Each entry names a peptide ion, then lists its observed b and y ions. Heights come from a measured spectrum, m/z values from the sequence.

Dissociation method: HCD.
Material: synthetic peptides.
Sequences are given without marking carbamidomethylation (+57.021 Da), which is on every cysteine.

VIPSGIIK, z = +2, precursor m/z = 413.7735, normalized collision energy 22
[213.160,24] [b(2)] [307.697,52] [y(6)++] [517.334,2] [y(5)] [614.387,100] [y(6)]

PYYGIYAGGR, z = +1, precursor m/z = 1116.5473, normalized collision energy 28
[175.119,49] [y(1)] [232.140,8] [y(2)] [261.123,30] [b(2)] [289.162,22] [y(3)] [360.199,34] [y(4)]
[424.187,30] [b(3)] [481.208,100] [b(4)] [523.262,35] [y(5)] [594.292,98] [b(5)] [636.346,10] [y(6)]
[693.368,22] [y(7)] [757.356,73] [b(6)] [828.393,60] [b(7)] [856.431,26] [y(8)] [885.414,14] [b(8)]
[942.436,18] [b(9)] [1019.495,11] [y(9)]

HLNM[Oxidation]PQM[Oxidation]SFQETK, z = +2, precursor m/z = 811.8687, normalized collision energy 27
[147.113,9] [y(1)] [248.160,43] [y(2)] [251.150,100] [b(2)] [365.193,14] [b(3)] [377.203,15] [y(3)]
[442.691,2] [b(7)++] [505.262,10] [y(4)] [512.229,44] [b(4)] [623.771,2] [b(10)++] [629.776,2] [y(10)++]
[652.330,6] [y(5)] [686.797,4] [y(11)++] [688.292,9] [b(11)++] [737.340,10] [b(6)] [739.362,20] [y(6)]
[743.339,13] [y(12)++] [884.375,7] [b(7)] [886.398,3] [y(7)] [971.407,3] [b(8)] [1111.509,56] [y(9)]
[1118.476,13] [b(9)] [1246.534,11] [b(10)] [1258.544,10] [y(10)] [1372.587,60] [y(11)] [1375.577,22] [b(11)]
[1476.625,6] [b(12)] [1485.671,8] [y(12)]

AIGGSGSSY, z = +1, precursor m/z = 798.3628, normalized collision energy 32
[182.081,37] [y(1)] [185.128,48] [b(2)] [242.150,16] [b(3)] [269.113,100] [y(2)] [299.171,19] [b(4)]
[356.145,27] [y(3)] [386.203,24] [b(5)] [413.167,14] [y(4)] [443.225,22] [b(6)] [500.199,24] [y(5)]
[530.257,20] [b(7)] [557.220,20] [y(6)] [614.242,67] [y(7)] [617.289,14] [b(8)] [727.326,9] [y(8)]

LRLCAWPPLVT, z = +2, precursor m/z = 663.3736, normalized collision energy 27
[120.066,4] [y(1)] [219.134,17] [y(2)] [400.715,8] [b(6)++] [429.271,4] [y(4)] [449.242,48] [b(7)++]
[497.768,27] [b(8)++] [526.324,56] [y(5)] [554.310,31] [b(9)++] [603.844,18] [b(10)++] [614.344,6] [b(5)]
[712.403,2] [y(6)] [800.424,100] [b(6)] [897.476,5] [b(7)] [1107.613,62] [b(9)] [1206.682,5] [b(10)]

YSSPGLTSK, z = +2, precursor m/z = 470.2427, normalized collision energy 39
[147.113,21] [y(1)] [234.145,39] [y(2)] [251.103,18] [b(2)] [301.679,44] [y(6)++] [335.193,70] [y(3)]
[345.195,2] [y(7)++] [448.277,20] [y(4)] [505.298,43] [y(5)] [602.351,100] [y(6)] [689.383,37] [y(7)]
[776.415,24] [y(8)]

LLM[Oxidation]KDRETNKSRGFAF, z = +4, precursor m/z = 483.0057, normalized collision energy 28
[166.086,83] [y(1)] [227.175,12] [b(2)] [237.123,6] [y(2)] [438.230,2] [y(11)+++] [476.572,4] [y(12)+++]
[514.270,2] [y(9)++] [519.271,8] [y(13)+++] [559.287,6] [b(9)++] [564.966,19] [b(14)+++] [568.283,62] [y(14)+++]
[588.646,100] [b(15)+++] [605.977,48] [y(15)+++] [617.333,2] [b(5)] [623.335,2] [b(10)++] [684.346,6] [y(6)]
[778.402,4] [y(13)++]

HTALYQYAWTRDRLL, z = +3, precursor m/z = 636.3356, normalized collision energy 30
[132.102,5] [y(1)] [239.114,50] [b(2)] [310.151,5] [b(3)] [401.287,14] [y(3)] [423.235,5] [b(4)]
[516.314,2] [y(4)] [586.298,2] [b(5)] [597.325,2] [y(9)++] [661.354,7] [y(10)++] [696.346,5] [b(11)++]
[714.357,5] [b(6)] [742.886,20] [y(11)++] [799.428,20] [y(12)++] [834.946,100] [y(13)++] [885.470,91] [y(14)++]

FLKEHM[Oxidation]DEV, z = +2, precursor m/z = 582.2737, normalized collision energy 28
[118.086,6] [y(1)] [247.129,6] [y(2)] [261.160,26] [b(2)] [362.156,3] [y(3)] [401.699,6] [b(6)++]
[452.197,21] [y(7)++] [459.213,44] [b(7)++] [508.740,21] [y(8)++] [509.191,6] [y(4)] [518.297,9] [b(4)]
[523.734,100] [b(8)++] [646.250,15] [y(5)] [655.356,18] [b(5)] [775.293,15] [y(6)] [802.392,9] [b(6)]
[903.388,68] [y(7)] [917.419,12] [b(7)] [1016.472,12] [y(8)] [1046.461,6] [b(8)]

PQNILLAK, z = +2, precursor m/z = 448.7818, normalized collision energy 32
[147.113,100] [y(1)] [218.150,74] [y(2)] [226.119,70] [b(2)] [331.234,43] [y(3)] [340.162,51] [b(3)]
[444.318,29] [y(4)] [453.246,64] [b(4)] [557.402,14] [y(5)] [566.330,35] [b(5)] [671.445,59] [y(6)]
[679.414,8] [b(6)] [799.504,43] [y(7)]